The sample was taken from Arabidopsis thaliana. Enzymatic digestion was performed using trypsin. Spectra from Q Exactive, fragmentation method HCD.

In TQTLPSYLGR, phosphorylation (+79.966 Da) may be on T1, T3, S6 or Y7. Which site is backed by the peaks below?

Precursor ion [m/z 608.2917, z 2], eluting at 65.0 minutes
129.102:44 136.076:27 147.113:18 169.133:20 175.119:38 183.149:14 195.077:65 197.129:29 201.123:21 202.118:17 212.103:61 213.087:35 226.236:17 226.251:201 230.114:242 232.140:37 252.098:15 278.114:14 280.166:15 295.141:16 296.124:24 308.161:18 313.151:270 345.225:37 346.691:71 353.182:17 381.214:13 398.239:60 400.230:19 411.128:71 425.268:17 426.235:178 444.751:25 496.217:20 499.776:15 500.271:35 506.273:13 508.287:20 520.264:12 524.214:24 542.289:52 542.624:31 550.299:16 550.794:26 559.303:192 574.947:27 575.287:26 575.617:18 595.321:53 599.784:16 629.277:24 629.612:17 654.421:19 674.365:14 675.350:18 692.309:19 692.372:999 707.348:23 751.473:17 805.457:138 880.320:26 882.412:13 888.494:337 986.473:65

So it is T3: TQT(ph)LPSYLGR. Localization to T3 is in line with b2 at 230.114 and y8 at 986.473; localization to T1 is not. The observation of y6++ at 346.691, y6 at 692.372 and y7 at 805.457 is consistent with T3 and inconsistent with S6. The modification must be on T3, not on Y7, to fit y6++ at 346.691, y6 at 692.372 and y7 at 805.457.

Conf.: 0.99
Fragment ions: 136.076 imm(Y), 175.119 y1, 202.118 a2, 212.103 b2-H2O, 213.087 b2-NH3, 230.114 b2, 232.140 y2, 313.151 b3-H3PO4, 345.225 y3, 346.691 y6++, 411.128 b3, 426.235 b4-H3PO4, 444.751 y8-H3PO4++, 496.217 a4, 508.287 y4, 524.214 b4, 559.303 precursor-H3PO4++, 595.321 y5, 599.784 precursor-NH3++, 674.365 y6-H2O, 675.350 y6-NH3, 692.372 y6, 805.457 y7, 888.494 y8-H3PO4, 986.473 y8